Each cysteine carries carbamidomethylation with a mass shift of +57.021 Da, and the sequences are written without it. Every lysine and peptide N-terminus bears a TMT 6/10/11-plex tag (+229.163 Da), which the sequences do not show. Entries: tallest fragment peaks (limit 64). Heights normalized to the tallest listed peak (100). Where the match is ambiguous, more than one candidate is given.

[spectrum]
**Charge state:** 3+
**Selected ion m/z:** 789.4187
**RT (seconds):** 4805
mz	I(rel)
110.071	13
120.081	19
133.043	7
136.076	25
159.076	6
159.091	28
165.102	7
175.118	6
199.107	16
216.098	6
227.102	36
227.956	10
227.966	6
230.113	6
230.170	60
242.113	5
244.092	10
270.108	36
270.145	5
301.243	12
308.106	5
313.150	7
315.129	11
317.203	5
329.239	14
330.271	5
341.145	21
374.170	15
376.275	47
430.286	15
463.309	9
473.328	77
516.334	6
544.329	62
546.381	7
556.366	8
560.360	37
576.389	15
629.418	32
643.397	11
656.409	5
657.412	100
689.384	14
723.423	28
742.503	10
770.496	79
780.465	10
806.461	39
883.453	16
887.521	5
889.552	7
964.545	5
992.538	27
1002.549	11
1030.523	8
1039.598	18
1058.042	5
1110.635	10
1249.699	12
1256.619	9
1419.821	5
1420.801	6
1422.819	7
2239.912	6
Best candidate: SLNLIPGDAPEFCYSPK (99%)
Modifications: only the fixed ones; Monoisotopic mass: 2365.2394 Da; Mass error: -2.2 ppm; Backbone bonds with an ion: 13 of 16; Order not shown by the fragments: P6-D8, P10-E11
Fragment assignments: {"b4": 657.41, "b5": 770.50, "y2": 473.33, "b3": 544.33, "cleaved tag": 230.17, "y1": 376.28, "y3": 560.36, "int(PE)": 227.10, "int(PGD)": 270.11, "a4": 629.42, "y4": 723.42, "Y immonium": 136.08, "int(PGDA)": 341.15, "F immonium": 120.08, "b8": 1039.60, "int(PE-CO)": 199.11, "y5": 883.45, "b2": 430.29, "int(PEF)": 374.17, "a5": 742.50, "int(GDA)": 244.09, "b9": 1110.64, "y8": 1256.62, "y6": 1030.52, "C(cam) immonium": 133.04, "a3": 516.33, "b1": 317.20, "int(FC)": 308.11}

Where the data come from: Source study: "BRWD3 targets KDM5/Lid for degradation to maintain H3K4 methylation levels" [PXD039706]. Species: Drosophila melanogaster. 18-24 h embryos lysed in NP40 buffer; anti-HA magnetic bead IP; methanol/chloroform precipitation, trypsin digestion, TMT10plex labelling, pooled; MudPIT (C18/SCX) nanoLC-MS/MS with data-dependent HCD on Orbitrap. The sample: material: embryos; time: 18-24 h after egg laying; extract: anti-HA immunoprecipitation; mixed conditions: BRWD3-HA IP and Oregon-R control IP, 3 replicates each. Proteins were digested with trypsin. Instrument = Orbitrap Fusion; fragmentation = HCD.